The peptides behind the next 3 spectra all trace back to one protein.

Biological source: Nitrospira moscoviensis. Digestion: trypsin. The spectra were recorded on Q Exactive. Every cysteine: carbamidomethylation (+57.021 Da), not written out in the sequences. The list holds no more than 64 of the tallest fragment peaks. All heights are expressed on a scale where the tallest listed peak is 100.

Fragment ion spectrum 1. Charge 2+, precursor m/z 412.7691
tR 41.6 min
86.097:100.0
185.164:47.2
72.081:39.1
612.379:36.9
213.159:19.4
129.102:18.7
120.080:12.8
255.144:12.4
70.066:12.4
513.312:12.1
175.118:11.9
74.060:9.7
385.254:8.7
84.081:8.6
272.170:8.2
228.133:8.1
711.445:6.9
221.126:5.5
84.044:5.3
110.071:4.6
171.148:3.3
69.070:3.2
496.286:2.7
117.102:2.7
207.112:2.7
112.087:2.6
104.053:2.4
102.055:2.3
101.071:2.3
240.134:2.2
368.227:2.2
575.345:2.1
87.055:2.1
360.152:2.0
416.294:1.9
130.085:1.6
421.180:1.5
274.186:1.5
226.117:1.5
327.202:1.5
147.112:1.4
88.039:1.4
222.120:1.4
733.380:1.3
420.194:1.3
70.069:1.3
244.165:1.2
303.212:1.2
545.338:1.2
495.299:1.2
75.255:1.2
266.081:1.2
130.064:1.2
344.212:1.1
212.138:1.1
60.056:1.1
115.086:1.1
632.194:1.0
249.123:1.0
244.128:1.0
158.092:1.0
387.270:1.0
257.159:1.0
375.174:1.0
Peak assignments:
- 175.118: y1
- 272.170: y2
- 385.254: y3
- 513.312: y4
- 257.159: y4 2+
- 612.379: y5
- 711.445: y6
- 213.159: b2
- 158.092: y1-NH3
- 255.144: y2-NH3
- 368.227: y3-NH3
- 495.299: y4-H2O
- 496.286: y4-NH3
- 185.164: a2
- 228.133: internal-VQ
- 327.202: internal-VVQ
- 70.066: imm. P
- 72.081: imm. V
- 84.044: imm. Q-NH3
- 86.097: imm. L/I
- 101.071: imm. Q
- 112.087: imm. R-NH3
Possible identities:
1. IVVQLPR, 0.99

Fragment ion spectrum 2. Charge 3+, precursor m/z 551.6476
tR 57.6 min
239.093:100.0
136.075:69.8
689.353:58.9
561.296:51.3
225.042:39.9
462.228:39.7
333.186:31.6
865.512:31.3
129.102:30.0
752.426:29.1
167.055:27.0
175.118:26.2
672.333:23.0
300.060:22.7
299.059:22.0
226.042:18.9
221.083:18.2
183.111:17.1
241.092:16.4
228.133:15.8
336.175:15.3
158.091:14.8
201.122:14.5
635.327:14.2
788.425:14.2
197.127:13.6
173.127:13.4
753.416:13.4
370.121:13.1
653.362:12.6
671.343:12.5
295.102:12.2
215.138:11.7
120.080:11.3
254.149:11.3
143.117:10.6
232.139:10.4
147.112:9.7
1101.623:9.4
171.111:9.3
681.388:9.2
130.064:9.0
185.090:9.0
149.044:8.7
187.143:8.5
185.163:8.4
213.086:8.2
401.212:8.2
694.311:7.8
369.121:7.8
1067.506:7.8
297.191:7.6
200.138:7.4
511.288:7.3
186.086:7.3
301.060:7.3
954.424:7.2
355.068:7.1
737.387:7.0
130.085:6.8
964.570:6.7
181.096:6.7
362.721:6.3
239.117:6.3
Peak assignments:
- 175.118: y1
- 232.139: y2
- 333.186: y3
- 462.228: y4
- 561.296: y5
- 689.353: y6
- 788.425: y7
- 197.127: b2
- 511.288: b5
- 681.388: b7
- 752.426: b8
- 865.512: b9
- 964.570: b10
- 158.091: y1-NH3
- 671.343: y6-H2O
- 672.333: y6-NH3
- 336.175: y6-H2O 2+
- 297.191: internal-PAK
Possible identities:
1. VPAKDVAALVQVETGR, 0.99

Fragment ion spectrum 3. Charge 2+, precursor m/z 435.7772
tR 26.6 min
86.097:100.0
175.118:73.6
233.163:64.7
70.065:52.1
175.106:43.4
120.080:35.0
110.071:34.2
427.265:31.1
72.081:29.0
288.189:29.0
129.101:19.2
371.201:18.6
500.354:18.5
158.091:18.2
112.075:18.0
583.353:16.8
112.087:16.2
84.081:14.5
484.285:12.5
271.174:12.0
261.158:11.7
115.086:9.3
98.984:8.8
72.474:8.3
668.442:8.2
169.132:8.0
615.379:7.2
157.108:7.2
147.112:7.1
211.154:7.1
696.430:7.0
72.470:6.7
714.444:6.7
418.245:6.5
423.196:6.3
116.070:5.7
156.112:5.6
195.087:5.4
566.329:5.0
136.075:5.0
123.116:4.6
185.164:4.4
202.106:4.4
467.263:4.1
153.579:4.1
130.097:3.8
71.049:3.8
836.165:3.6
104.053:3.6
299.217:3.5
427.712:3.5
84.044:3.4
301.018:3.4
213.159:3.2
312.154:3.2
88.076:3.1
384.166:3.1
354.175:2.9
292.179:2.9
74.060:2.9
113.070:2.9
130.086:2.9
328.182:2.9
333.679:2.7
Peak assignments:
- 175.118: y1
- 500.354: y4
- 615.379: y5
- 714.444: y6
- 371.201: b3
- 484.285: b4
- 583.353: b5
- 292.179: b5 2+
- 696.430: b6
- 157.108: y1-H2O
- 158.091: y1-NH3
- 271.174: y2-NH3
- 354.175: b3-NH3
- 467.263: b4-NH3
- 566.329: b5-NH3
- 668.442: a6
- 427.265: prec-NH3 2+
- 185.164: internal-LV-CO
- 213.159: internal-LV
- 328.182: internal-VDL
- 72.081: imm. V
- 86.097: imm. L/I
- 112.087: imm. R-NH3
Possible identities:
1. RVDLVLR, 0.99

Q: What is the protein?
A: YhdP central domain-containing protein (NITMOv2_3250, A0A0K2GFA7).

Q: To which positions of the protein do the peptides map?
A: RVDLVLR (86-92), VPAKDVAALVQVETGR (392-407), IVVQLPR (866-872).

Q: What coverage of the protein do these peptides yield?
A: That is 30 of 1119 residues, so 3%.